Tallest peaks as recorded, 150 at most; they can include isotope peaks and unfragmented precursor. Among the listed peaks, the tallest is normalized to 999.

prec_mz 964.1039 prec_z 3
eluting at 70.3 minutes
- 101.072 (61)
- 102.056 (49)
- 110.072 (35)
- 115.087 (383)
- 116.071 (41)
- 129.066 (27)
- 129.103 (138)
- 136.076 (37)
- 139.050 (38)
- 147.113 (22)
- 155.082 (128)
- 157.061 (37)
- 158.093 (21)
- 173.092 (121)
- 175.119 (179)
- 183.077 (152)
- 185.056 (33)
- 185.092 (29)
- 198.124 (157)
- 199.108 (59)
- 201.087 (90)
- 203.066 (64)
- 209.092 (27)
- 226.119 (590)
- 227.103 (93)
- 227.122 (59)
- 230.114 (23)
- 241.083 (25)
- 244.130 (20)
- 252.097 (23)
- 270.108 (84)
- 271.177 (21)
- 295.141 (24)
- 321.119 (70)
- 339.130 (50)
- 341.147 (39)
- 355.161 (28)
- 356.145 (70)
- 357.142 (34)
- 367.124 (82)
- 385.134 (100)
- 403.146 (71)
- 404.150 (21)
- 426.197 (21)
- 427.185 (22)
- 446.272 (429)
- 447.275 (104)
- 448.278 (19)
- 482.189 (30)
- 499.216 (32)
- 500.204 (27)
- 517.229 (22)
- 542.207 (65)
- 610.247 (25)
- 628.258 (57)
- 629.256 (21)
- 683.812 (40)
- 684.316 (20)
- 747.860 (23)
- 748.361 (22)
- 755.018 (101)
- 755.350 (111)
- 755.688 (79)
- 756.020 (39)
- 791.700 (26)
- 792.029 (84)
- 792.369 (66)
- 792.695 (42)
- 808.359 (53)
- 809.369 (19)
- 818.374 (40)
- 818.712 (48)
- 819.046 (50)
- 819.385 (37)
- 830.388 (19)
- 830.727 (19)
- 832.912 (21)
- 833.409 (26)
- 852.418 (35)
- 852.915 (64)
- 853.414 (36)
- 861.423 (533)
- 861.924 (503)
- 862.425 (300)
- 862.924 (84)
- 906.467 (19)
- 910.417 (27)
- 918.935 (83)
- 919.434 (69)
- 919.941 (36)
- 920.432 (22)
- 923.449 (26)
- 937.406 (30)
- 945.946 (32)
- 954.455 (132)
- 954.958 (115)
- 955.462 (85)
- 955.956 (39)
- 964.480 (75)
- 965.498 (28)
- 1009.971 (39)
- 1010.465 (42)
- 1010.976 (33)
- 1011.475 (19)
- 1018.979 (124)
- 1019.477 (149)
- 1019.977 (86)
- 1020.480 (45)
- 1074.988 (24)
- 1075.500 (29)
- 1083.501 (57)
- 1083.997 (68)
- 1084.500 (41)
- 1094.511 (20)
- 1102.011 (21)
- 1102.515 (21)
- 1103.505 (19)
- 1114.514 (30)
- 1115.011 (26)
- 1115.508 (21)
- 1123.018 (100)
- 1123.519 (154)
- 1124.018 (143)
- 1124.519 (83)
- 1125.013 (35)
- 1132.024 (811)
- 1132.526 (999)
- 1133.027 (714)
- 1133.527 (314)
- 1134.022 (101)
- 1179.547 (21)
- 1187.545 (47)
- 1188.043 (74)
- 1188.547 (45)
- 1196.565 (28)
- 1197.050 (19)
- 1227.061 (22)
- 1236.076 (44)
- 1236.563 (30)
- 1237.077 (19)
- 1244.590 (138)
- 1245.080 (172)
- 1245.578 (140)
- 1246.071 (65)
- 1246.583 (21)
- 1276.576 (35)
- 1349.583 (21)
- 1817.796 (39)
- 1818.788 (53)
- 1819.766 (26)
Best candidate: EASDPQPEEADGGLKSWRESC(cam)DSALR (confident, 99%)
Mods: carbamidomethylation on C21
Chemical formula: C118H184N36O47S
Precursor mass error: +2.2 ppm
Matched intensity: 75%
Protein match: F-actin-capping protein subunit alpha-1 (CAPZA1, P52907)
Protein positions: 104-129
Organism: Homo sapiens
Observed mass: 2889.290 Da
Order not fixed by the main ion series: E1-A2, S3-D4, G13-L14, S16-R18, S20-D22, S23-L25
Peak annotations: 101.072 is immonium Q, 102.056 is a1, 158.093 is y1-NH3, 173.092 is a2, 175.119 is y1, 183.077 is b2-H2O, 185.056 is SD-H2O internal, 198.124 is PQ-CO internal, 199.108 is PE-CO internal, 201.087 is b2, 203.066 is SD internal, 209.092 is PE-H2O internal, 226.119 is PQ internal, 227.103 is PE internal, 227.122 is PQ internal isotope, 270.108 is b3-H2O, 271.177 is y2-NH3, 341.147 is DPQ internal, 355.161 is QPE internal, 356.145 is PEE internal, 385.134 is b4-H2O, 403.146 is b4, 404.150 is b4 isotope, 427.185 is PEEA internal, 446.272 is y4, 447.275 is y4 isotope, 448.278 is y4 2nd isotope, 482.189 is b5-H2O, 500.204 is b5, 542.207 is PEEAD internal, 610.247 is b6-H2O, 628.258 is b6, 629.256 is b6 isotope, 683.812 is y11++, 684.316 is y11++ isotope, 747.860 is y12++, 748.361 is y12++ isotope, 808.359 is y7, 809.369 is y7 isotope, 832.912 is y14++, 833.409 is y14++ isotope, 852.418 is y15-H2O++, 852.915 is y15-NH3++, 853.414 is y15-NH3++ isotope, 861.423 is y15++, 861.924 is y15++ isotope, 862.425 is y15++ 2nd isotope, 862.924 is y15++ 3rd isotope, 910.417 is y16-NH3++, 918.935 is y16++, 919.434 is y16++ isotope, 919.941 is y16++ 2nd isotope, 937.406 is y8, 945.946 is y17-NH3++, 954.455 is y17++, 954.958 is y17++ isotope, 955.462 is y17++ 2nd isotope, 955.956 is y17++ 3rd isotope, 1009.971 is y18-H2O++, 1010.465 is y18-H2O++ isotope, 1018.979 is y18++, 1019.477 is y18++ isotope, 1019.977 is y18++ 2nd isotope, 1020.480 is y18++ 3rd isotope, 1074.988 is y19-NH3++, 1083.501 is y19++, 1083.997 is y19++ isotope, 1084.500 is y19++ 2nd isotope, 1123.018 is y20-H2O++, 1123.519 is y20-NH3++, 1124.018 is y20-NH3++ isotope, 1124.519 is y20-NH3++ 2nd isotope, 1125.013 is y20-NH3++ 3rd isotope, 1132.024 is y20++, 1132.526 is y20++ isotope, 1133.027 is y20++ 2nd isotope, 1133.527 is y20++ 3rd isotope, 1187.545 is y21-NH3++, 1188.043 is y21-NH3++ isotope, 1188.547 is y21-NH3++ 2nd isotope, 1236.076 is y22-NH3++, 1244.590 is y22++, 1349.583 is y11-NH3

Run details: Organism of origin: Homo sapiens. Sample conditions: material: peripheral blood mononuclear cells; treatment: inflammatory stimulation; extract: nuclear proteins; method: Q Exactive LC-MS/MS. Digestion of the proteins employed trypsin. The spectra were recorded with HCD fragmentation.